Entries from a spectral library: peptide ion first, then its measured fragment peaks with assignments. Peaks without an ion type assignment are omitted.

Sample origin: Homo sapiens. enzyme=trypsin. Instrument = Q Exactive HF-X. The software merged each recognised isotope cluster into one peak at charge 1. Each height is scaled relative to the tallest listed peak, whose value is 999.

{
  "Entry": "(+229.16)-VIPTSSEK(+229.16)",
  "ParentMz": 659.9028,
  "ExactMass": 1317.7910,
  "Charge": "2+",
  "peaks": [[102.055, 21, "imm E"], [230.170, 860, "whole tag"], [301.244, 347, "a1"], [329.239, 910, "b1"], [376.276, 294, "y1"], [414.328, 111, "a2"], [439.246, 31, "y6++"], [442.323, 546, "b2"], [505.318, 68, "y2"], [592.350, 96, "y3"], [640.425, 24, "b4"], [650.898, 26, "parent-H2O++"], [679.383, 78, "y4"], [727.453, 10, "b5"], [780.432, 73, "y5"], [859.474, 48, "y6-H2O"], [877.484, 756, "y6"], [972.552, 16, "y7-H2O"], [990.568, 173, "y7"], [1318.800, 999, "parent"]]
}
Est. probability: 99%

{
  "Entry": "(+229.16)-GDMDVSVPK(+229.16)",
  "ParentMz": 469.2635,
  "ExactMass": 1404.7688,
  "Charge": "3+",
  "peaks": [[104.053, 31, "imm M"], [159.113, 31, "internal VS-CO"], [169.097, 42, "internal VS-H2O"], [187.107, 27, "internal VS"], [230.170, 518, "whole tag"], [237.168, 262, "y2++"], [287.191, 23, "b1"], [376.275, 568, "y1"], [402.218, 243, "b2"], [473.329, 999, "y2"], [505.263, 18, "a3"], [533.260, 130, "b3"], [630.273, 13, "b4-H2O"], [648.286, 879, "b4"], [719.360, 24, "a5"], [747.355, 114, "b5"], [806.393, 48, "a6"], [816.376, 406, "b6-H2O"], [834.387, 120, "b6"]]
}
Est. probability: 99%

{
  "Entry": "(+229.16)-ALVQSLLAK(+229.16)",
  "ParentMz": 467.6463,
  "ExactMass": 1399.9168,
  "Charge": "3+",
  "peaks": [[101.071, 103, "imm Q"], [157.133, 25, "internal LA-CO"], [173.128, 44, "internal SL-CO"], [185.128, 14, "internal LA"], [199.180, 23, "internal LL-CO"], [201.123, 25, "internal SL"], [227.175, 16, "internal LL"], [230.170, 488, "whole tag"], [273.212, 29, "a1"], [301.207, 115, "b1"], [376.275, 488, "y1"], [386.296, 51, "a2"], [414.291, 552, "b2"], [430.286, 66, "y2-NH3"], [447.313, 999, "y2"], [485.365, 58, "a3"], [513.360, 654, "b3"], [543.369, 53, "y3-NH3"], [560.397, 575, "y3"], [613.424, 29, "a4"], [641.418, 381, "b4"], [673.482, 61, "y4"], [700.455, 66, "a5"], [710.440, 515, "b5-H2O"], [728.451, 399, "b5"], [760.514, 58, "y5"], [813.539, 22, "a6"], [823.519, 43, "b6-H2O"], [841.534, 33, "b6"], [871.543, 305, "y6-NH3"]]
}
Est. probability: 99%